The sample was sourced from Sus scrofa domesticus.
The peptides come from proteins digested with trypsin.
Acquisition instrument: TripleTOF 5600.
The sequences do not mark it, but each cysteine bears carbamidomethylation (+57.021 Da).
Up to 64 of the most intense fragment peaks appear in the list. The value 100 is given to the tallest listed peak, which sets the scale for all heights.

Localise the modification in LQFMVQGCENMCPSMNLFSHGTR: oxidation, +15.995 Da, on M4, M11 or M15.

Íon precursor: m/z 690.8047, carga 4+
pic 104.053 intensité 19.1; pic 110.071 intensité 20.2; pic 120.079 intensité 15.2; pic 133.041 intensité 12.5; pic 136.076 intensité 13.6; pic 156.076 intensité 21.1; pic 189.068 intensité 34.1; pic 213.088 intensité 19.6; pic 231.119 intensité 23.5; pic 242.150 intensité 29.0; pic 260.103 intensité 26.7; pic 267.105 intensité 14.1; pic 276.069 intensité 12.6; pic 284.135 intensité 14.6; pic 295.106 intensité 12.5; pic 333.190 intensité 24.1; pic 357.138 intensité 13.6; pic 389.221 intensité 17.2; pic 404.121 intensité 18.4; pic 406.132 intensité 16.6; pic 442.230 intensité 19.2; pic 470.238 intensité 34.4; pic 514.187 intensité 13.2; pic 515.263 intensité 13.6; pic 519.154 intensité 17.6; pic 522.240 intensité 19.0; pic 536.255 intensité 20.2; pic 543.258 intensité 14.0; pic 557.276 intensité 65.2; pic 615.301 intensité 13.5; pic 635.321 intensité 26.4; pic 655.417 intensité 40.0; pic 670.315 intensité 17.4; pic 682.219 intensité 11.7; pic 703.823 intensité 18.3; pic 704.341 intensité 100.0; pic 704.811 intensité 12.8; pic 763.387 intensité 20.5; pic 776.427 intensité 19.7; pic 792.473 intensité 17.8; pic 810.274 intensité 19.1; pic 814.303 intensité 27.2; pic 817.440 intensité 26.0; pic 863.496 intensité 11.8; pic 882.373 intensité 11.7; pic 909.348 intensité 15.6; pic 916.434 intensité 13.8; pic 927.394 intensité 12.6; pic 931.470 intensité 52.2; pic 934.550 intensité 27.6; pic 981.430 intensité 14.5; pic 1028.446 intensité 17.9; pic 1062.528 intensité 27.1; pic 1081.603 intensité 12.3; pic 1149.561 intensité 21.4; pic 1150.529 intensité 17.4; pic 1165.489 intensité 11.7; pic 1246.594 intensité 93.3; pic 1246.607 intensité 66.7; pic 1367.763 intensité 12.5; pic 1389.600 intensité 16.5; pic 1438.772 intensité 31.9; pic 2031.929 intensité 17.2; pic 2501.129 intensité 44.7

There is a fit between b4 at 536.255, b5 at 635.321 and b6 at 763.387 and M4, and none between b4 at 536.255, b5 at 635.321 and b6 at 763.387 and M11. It is M4, and not M15, that fits b5 at 635.321, y9 at 1062.528 and y11 at 1246.594. LQFM[Oxidation]VQGCENMCPSMNLFSHGTR, modified at M4.

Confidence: 0.90
Ion assignments: 104.053 -> immonium M | 110.071 -> immonium H | 120.079 -> immonium F | 242.150 -> b2 | 333.190 -> y3 | 389.221 -> b3 | 404.121 -> int CEN | 470.238 -> y4 | 522.240 -> int QFM[Oxidation]V | 536.255 -> b4 | 543.258 -> int PSMNL | 557.276 -> y5 | 615.301 -> y11-NH3++ | 635.321 -> b5 | 703.823 -> y12++ | 704.341 -> y6 | 763.387 -> b6 | 817.440 -> y7 | 882.373 -> y15-NH3++ | 916.434 -> b8-CH4SO | 931.470 -> y8 | 1062.528 -> y9 | 1149.561 -> y10 | 1246.594 -> y11 | 1389.600 -> y12-NH3